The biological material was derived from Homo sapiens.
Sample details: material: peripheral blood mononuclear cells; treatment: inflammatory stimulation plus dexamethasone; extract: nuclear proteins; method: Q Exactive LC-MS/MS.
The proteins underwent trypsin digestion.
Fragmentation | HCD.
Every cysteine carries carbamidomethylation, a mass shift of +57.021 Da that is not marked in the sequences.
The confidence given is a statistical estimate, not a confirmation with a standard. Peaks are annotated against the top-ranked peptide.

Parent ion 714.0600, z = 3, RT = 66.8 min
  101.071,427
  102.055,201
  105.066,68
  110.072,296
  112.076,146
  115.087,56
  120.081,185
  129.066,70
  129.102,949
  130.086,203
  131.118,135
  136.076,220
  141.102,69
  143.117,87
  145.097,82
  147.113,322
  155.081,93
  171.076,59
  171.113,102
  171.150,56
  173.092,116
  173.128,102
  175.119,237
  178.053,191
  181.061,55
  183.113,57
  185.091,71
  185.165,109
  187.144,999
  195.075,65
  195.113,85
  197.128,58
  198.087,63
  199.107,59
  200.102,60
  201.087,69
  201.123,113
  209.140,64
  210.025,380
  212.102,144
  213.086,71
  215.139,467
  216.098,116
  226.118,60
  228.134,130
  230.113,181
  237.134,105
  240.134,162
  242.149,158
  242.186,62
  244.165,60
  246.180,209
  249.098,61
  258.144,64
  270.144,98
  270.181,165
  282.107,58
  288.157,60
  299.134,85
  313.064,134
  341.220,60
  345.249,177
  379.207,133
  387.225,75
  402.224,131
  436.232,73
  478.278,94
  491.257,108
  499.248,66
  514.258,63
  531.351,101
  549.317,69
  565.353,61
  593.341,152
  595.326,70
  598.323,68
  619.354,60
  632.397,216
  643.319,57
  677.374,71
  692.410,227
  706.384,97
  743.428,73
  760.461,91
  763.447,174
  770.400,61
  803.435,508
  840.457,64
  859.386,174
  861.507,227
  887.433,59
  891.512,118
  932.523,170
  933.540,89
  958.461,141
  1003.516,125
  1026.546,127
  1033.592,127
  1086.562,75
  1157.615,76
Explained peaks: imm(Q) = 101.071, imm(H) = 110.072, y1-H2O = 129.102, y1-NH3 = 130.086, y1 = 147.113, y3²⁺ = 173.128, a2 = 187.144, b2-H2O = 197.128, b2 = 215.139, y2 = 246.180, internal-TSV-H2O = 270.144, internal-TSV = 288.157, y3 = 345.249, internal-LQH = 379.207, internal-TSVV = 387.225, internal-QHVA = 436.232, internal-LQHV = 478.278, y5 = 531.351, b5 = 593.341, y6 = 632.397, b6 = 692.410, y7-NH3 = 743.428, y7 = 760.461, b7 = 763.447, y8 = 861.507, b8 = 891.512, y10 = 1033.592
Ranked matches:
1. TLLQHVAQSQ(deam)TATQTSVVVK	moderate, 80%
2. TLLQHVAQ(deam)SQTATQTSVVVK	very low, 10%
3. TLLQHVAQSQTATQTSVVVK at M+1	very low, 5%
Protein: BRCA2-interacting transcriptional repressor EMSY (EMSY, Q7Z589) | Protein positions: 868-887 | Measured neutral mass: 2139.158 Da